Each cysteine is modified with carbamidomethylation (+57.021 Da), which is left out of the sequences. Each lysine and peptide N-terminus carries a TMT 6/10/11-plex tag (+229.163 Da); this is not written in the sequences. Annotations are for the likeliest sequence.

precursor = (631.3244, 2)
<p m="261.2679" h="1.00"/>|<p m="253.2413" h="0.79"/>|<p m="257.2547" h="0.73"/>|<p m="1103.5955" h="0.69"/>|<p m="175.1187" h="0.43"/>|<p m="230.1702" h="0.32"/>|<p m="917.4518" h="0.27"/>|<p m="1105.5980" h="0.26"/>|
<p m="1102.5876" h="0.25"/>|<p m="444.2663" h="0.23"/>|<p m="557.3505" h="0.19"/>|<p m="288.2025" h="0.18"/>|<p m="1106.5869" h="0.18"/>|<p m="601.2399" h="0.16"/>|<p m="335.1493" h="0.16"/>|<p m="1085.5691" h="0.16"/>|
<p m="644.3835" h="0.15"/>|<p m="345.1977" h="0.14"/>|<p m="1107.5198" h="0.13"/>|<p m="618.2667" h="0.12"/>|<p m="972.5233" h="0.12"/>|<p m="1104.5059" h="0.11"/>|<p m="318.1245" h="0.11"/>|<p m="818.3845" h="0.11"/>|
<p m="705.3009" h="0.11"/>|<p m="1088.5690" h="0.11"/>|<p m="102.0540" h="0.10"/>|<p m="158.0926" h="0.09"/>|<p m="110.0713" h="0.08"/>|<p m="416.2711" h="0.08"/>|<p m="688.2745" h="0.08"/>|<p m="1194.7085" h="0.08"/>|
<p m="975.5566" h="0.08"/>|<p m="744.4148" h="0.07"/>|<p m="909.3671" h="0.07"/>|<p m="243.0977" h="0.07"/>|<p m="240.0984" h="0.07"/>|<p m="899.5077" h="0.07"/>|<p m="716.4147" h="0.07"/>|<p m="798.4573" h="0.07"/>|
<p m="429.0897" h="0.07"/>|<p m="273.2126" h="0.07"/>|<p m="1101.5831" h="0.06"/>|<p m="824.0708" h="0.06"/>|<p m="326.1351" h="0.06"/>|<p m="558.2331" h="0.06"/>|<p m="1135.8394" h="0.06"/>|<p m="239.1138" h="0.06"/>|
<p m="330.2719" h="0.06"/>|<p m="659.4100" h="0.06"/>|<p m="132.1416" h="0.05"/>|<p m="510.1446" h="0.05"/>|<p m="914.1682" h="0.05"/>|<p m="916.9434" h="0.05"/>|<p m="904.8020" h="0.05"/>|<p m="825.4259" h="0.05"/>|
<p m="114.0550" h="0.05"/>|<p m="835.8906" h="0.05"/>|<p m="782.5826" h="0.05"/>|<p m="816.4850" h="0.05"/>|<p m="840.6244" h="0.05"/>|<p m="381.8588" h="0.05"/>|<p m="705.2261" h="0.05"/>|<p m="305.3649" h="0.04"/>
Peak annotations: 175.1187 = y1+, 230.1702 = whole tag, 917.4518 = y8+, 444.2663 = b2+, 557.3505 = b3+, 601.2399 = y5-NH3+, 335.1493 = y2+, 644.3835 = b4+, 345.1977 = b1+, 618.2667 = y5+, 318.1245 = y2-NH3+, 818.3845 = y7+, 705.3009 = y6+, 102.0540 = imm. E, 158.0926 = y1-NH3+, 416.2711 = a2+, 688.2745 = y6-NH3+, 798.4573 = b6+
Candidate: DVISPGECR [99%]
PTMs: only the fixed ones
Formula: C49[13C]4H89N14[15N]O18S
Share of listed intensity explained: 31%
Bonds covered: 7 of 8
Source protein: Uncharacterized protein (MGAL_10B008533, A0A8B6DEW3)
Protein positions: 21-29
Species: Mytilus galloprovincialis

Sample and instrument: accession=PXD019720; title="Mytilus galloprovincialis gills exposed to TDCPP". Taxonomy: Mytilus galloprovincialis. Conditions of this sample: run type: fraction series; material: gills; mixed conditions: control, solvent control (acetone) and TDCPP 10 µg/L at 7 and 28 days; extract: high pH reversed-phase peptide fraction; fraction: fraction 1. The protease here was trypsin. Source instrument: LTQ Orbitrap Elite.